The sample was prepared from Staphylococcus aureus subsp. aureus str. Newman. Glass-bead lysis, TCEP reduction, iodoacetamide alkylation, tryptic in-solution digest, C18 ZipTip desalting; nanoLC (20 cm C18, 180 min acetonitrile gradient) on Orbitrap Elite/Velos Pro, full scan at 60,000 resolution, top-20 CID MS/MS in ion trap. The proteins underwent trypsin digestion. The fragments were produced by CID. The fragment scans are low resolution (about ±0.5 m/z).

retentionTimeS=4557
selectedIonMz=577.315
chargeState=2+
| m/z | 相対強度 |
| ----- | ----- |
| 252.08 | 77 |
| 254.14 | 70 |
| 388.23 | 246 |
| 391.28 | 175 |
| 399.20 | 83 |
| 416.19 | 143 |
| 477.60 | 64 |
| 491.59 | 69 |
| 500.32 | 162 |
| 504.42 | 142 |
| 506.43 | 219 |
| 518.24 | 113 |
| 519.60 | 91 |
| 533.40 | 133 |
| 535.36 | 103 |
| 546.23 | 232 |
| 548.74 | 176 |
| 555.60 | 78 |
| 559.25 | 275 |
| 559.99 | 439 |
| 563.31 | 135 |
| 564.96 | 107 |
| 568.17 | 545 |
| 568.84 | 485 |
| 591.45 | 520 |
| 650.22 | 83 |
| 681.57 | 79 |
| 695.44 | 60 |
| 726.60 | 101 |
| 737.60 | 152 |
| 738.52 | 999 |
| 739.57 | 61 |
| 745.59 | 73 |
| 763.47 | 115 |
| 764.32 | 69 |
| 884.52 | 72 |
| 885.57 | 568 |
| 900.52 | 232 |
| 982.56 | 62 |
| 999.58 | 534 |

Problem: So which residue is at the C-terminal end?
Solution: It is lysine (K).

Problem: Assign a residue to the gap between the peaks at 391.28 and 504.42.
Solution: With a residue mass of 113.08, leucine or isoleucine (L/I) matches the gap of 113.14.

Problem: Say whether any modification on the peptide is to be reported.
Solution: Yes. On the peptide: a heavy SILAC label on K10.

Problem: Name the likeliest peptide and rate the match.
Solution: GPNFFSLHVK(+8), probability 99%

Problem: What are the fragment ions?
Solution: y6 = 738.52, y7 = 885.57, p-H2O++ = 568.17, y8 = 999.58, y5 = 591.45, a4 = 388.23, b8 = 900.52, b5-NH3 = 546.23, y3 = 391.28, y8++ or b9++ = 500.32, b4 = 416.19, y4 = 504.42, b5 = 563.31, b7 = 763.47, a5 = 535.36, b4-NH3 = 399.20, b6 = 650.22, b3-NH3 = 252.08, y2 = 254.14, b7 iso1 = 764.32, y6 iso1 = 739.57